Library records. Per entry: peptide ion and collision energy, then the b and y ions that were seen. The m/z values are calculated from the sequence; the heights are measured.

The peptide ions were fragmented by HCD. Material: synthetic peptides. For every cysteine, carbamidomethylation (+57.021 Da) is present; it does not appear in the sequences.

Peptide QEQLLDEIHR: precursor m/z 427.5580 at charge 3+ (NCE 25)
175.119 389 y1
213.135 165 y3++
258.108 120 b2
277.656 137 y4++
312.178 461 y2
335.169 554 y5++
386.167 62 b3
391.711 999 y6++
425.262 385 y3
448.253 556 y7++
499.251 165 b4
554.305 357 y4
669.331 922 y5
782.416 233 y6

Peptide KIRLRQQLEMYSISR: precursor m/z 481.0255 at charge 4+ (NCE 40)
175.119 684 y1
188.121 18 y3++
262.151 367 y2
346.229 20 b8+++
375.235 267 y3
389.244 53 b9+++
398.269 44 b6++
462.267 628 y4
518.841 106 b8++
583.362 999 b9++
625.330 221 y5
648.882 182 b10++
730.414 29 b11++
756.371 34 y6

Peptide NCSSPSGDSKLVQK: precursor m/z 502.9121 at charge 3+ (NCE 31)
147.113 163 y1
275.081 143 b2
275.171 54 y2
351.729 119 y6++
362.113 23 b3
374.240 36 y3
437.753 31 y8++
481.269 80 y9++
487.324 55 y4
529.796 999 y10++
573.312 311 y11++
616.828 224 y12++
696.843 67 y13++
702.451 36 y6
817.478 19 y7
874.499 72 y8
961.531 71 y9
1058.584 43 y10

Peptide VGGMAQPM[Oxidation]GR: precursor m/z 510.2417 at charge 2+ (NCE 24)
157.097 68 b2
214.119 132 b3
232.140 31 y2
302.647 15 y5++
338.166 34 y6++
345.159 106 b4
379.176 11 y3
403.686 41 y7++
416.196 114 b5
432.197 94 y8++
460.707 125 y9++
476.229 999 y4
544.255 232 b6
604.287 338 y5
675.324 502 y6
788.343 14 b8
806.365 47 y7
863.386 120 y8
920.408 211 y9

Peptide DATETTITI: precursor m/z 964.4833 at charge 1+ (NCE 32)
187.071 363 b2
233.150 407 y2
288.119 999 b3
417.162 779 b4
518.209 281 b5
619.257 185 b6